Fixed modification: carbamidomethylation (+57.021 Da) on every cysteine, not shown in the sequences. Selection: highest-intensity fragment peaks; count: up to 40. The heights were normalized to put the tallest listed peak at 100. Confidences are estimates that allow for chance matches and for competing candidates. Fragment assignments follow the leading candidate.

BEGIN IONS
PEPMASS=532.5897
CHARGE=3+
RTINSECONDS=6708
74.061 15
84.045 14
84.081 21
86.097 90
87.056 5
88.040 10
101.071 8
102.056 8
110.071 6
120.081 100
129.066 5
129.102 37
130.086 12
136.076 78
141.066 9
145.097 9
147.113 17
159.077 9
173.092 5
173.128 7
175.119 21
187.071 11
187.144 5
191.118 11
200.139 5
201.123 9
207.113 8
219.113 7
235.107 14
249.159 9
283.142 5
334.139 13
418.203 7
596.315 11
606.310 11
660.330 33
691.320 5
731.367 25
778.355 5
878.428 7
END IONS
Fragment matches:
74.061	y1^2
84.045	imm. E-H2O
84.081	imm. K-NH3
86.097	imm. L/I
87.056	imm. N
88.040	imm. D
102.056	imm. E
129.102	y1-H2O
130.086	y1-NH3
145.097	a2
147.113	y1
173.092	b2
691.320	y6
778.355	y7
Candidate: TATCLAVTSVNSEDK (highly likely, 90%)
Modified residues: only the fixed ones | Molecular formula: C64H110N18O27S | Calculated mass: 1594.7509 Da | Intensity explained: 37% | Protein match: 60S ribosomal protein L7a (TRIADDRAFT_37190, B3RP05)
Probable second peptide in the scan: ADFAELNER, 2+, precursor 532.75. Ions: y1 175.119, b2 187.071, b3 334.139, y3 418.203, y5 660.330, y6 731.367

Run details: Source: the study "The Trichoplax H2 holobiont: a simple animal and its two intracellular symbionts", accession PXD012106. The sample derives from Trichoplax sp. H2. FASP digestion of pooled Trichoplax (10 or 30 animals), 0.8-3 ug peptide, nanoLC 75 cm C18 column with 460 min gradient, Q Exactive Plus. Sample conditions: material: whole animals. The protease here was trypsin. Dissociation method: HCD.